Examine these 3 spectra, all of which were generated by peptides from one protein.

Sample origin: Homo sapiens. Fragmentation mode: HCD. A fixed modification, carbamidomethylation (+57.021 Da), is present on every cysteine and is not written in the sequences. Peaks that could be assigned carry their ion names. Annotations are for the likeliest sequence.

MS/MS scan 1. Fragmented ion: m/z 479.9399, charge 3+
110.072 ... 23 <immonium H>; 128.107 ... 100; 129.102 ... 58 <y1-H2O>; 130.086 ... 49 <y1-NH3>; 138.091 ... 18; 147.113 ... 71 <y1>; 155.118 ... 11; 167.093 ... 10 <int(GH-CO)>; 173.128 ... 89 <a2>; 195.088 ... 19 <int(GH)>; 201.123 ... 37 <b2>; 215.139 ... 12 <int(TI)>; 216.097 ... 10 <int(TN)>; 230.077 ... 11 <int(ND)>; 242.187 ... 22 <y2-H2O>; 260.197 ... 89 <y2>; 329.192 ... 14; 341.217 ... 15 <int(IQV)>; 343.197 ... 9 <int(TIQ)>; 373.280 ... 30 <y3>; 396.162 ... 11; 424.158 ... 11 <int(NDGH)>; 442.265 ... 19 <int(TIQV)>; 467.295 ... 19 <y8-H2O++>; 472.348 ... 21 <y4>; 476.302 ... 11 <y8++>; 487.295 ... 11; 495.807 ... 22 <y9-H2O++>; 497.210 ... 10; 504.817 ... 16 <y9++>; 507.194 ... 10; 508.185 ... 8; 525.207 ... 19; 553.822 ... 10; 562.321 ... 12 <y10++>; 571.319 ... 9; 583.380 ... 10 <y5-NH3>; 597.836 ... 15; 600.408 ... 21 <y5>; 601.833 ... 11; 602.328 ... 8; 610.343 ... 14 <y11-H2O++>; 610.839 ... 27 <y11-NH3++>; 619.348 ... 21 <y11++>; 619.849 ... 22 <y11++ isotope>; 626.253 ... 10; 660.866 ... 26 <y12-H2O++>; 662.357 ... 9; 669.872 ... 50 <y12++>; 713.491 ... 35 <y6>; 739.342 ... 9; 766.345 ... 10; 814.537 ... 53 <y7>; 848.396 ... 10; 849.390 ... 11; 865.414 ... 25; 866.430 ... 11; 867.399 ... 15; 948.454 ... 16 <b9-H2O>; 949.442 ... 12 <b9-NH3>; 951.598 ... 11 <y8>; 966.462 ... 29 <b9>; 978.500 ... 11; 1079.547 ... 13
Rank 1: VTNDGHTIQVILK - very strong

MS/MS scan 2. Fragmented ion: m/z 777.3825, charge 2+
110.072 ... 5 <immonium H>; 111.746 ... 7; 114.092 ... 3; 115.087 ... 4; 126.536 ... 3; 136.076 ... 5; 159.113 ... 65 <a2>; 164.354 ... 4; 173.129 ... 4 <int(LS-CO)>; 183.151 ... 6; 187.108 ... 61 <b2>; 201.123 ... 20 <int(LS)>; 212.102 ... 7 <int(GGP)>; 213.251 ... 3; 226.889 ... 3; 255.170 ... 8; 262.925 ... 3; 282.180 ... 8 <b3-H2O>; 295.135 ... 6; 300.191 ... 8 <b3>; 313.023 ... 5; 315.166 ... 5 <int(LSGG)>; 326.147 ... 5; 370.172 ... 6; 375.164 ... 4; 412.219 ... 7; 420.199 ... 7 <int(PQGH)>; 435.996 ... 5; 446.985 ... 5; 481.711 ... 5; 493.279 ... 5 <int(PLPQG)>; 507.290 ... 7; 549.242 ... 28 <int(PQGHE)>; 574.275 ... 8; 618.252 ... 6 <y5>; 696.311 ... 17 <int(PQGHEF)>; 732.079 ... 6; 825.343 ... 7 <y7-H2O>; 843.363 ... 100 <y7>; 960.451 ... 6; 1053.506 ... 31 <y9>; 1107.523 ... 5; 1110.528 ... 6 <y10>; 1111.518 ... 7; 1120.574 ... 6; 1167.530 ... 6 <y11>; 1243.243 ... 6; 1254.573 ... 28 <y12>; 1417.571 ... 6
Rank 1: SVLSGGPLPQGHEFE - very strong

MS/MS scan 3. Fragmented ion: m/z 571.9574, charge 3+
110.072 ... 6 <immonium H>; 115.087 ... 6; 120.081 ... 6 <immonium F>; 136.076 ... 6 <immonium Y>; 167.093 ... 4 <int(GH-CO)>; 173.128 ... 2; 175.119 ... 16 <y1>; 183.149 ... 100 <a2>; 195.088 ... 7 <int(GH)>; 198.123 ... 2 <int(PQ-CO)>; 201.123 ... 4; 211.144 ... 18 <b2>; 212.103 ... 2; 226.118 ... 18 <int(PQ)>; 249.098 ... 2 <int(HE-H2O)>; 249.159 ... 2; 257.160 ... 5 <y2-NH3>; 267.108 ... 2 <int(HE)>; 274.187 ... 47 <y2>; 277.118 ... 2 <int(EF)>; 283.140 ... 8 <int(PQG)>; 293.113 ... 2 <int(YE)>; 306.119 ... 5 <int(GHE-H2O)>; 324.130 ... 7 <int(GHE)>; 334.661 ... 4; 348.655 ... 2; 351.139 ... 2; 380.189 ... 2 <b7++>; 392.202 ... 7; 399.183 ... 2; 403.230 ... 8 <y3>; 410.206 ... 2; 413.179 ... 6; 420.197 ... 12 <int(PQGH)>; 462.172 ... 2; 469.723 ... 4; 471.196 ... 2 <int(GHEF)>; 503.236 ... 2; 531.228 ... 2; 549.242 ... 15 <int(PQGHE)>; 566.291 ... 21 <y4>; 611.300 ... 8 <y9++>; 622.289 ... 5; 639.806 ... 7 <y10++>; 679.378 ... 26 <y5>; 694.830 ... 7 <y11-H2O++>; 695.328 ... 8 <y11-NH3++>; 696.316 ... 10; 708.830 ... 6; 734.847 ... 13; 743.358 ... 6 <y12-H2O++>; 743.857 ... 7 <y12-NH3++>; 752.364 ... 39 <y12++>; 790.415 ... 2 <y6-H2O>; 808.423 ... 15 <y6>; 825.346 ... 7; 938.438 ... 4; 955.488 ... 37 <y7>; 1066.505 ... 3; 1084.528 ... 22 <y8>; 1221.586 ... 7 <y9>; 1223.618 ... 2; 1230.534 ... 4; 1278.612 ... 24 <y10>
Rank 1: PLPQGHEFELYEVR - very strong

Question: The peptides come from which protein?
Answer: Carbonic anhydrase-related protein (CA8, P35219).

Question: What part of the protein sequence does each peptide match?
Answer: VTNDGHTIQVILK (82-94), SVLSGGPLPQGHEFE (97-111), PLPQGHEFELYEVR (103-116).

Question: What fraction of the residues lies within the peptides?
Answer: 33 of 290 amino acid residues (11%).